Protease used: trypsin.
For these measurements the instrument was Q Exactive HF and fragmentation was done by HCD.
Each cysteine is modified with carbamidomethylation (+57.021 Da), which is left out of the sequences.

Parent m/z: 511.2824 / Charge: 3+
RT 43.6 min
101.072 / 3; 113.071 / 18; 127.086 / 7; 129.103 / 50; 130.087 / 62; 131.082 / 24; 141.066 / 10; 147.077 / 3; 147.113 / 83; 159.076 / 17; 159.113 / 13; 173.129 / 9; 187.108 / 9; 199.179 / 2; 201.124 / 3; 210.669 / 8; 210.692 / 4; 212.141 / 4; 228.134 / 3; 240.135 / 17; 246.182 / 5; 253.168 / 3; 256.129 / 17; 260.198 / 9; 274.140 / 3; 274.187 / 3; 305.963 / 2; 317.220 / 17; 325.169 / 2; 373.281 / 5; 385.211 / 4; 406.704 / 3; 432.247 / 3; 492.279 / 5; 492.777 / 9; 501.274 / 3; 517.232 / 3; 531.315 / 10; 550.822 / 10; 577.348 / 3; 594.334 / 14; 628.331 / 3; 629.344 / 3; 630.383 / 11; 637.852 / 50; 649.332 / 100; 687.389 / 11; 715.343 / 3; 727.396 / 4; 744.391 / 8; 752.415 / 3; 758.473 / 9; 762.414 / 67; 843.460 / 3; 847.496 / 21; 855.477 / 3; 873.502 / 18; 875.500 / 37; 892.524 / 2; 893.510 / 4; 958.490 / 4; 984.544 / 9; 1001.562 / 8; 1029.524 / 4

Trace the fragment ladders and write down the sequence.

Precursor (3+) at m/z 511.2824: neutral mass 1530.825 Da.

y series, read from the C-terminus, beginning at water plus a proton (19.018):
y1 147.113: +128.095 = K
y2 246.182: +99.069 = V
y3 317.220: +71.038 = A
y4 432.247: +115.027 = D
y5 531.315: +99.068 = V
y6 630.383: +99.068 = V
y7 758.473: +128.090 = K
y8 873.502: +115.029 = D
y9 1001.562: +128.060 = Q
Interval from the last y ion to the full peptide (MH+): 530.27 = a gap, left open

Putting the steps together: (530.27 Da)QDKVVDAVK. This is not a full sequence.

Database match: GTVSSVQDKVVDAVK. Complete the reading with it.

- GTVSSV: calculated 530.270, observed 530.27
Calculated mass 1530.825 Da; observed 1530.825 Da.

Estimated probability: 99%
Assignments:
- y1, 147.113
- y1-NH3, 130.087
- y12^2, 637.852
- y1-H2O, 129.103
- a2, 131.082
- y8, 873.502
- b2, 159.076
- y3, 317.220
- int. VSS-H2O, 256.129
- b3-H2O, 240.135
- y11^2, 594.334
- y3^2, 159.113
- y13^2, 687.389
- y6, 630.383
- y5, 531.315
- b2-H2O, 141.066
- y10^2, 550.822
- y7, 758.473
- y9-NH3, 984.544
- int. TV-CO, 173.129
- y9-NH3^2, 492.777
- int. VS, 187.108
- y9, 1001.562
- y9-H2O^2, 492.279
- y2, 246.182
- int. VVDA, 385.211
- Q immonium, 101.072
- y4, 432.247
- int. VQ, 228.134
- int. TV, 201.124
- int. VSS, 274.140
- b10^2, 501.274
- y12-NH3^2, 629.344